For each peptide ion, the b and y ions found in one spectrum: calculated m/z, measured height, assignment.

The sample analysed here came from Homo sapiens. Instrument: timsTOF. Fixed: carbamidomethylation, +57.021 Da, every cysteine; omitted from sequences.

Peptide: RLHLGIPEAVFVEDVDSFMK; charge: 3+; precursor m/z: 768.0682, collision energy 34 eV
345.724;432 b6++,
407.251;157 b3,
425.222;322 y3,
458.772;305 b8++,
494.290;1000 b9++,
512.254;284 y4,
535.247;254 y9++,
543.825;678 b10++,
577.357;288 b5,
608.781;424 y10++,
617.359;657 b11++,
627.281;186 y5,
666.893;411 b12++,
690.441;894 b6,
726.349;42 y6,
731.414;208 b13++,
788.928;322 b14++,
806.882;313 y14++,
841.376;352 y7,
916.536;242 b8,
970.419;449 y8,
987.573;225 b9,
1069.487;242 y9,
1086.642;208 b10,
1216.555;114 y10,
1233.710;199 b11,
1315.624;254 y11,
1386.661;242 y12,
1612.756;47 y14

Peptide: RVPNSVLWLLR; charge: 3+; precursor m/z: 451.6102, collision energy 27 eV
401.287;632 y3,
467.272;471 b4,
554.305;824 b5,
587.366;721 y4,
653.373;971 b6,
700.450;779 y5,
766.457;779 b7,
799.519;1000 y6

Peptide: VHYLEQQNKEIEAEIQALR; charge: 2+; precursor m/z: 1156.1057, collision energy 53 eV
400.198;680 b3,
600.383;1000 y5,
642.325;240 b5,
770.383;840 b6,
898.442;626 b7,
929.505;987 y8,
1042.589;480 y9,
1669.887;120 y14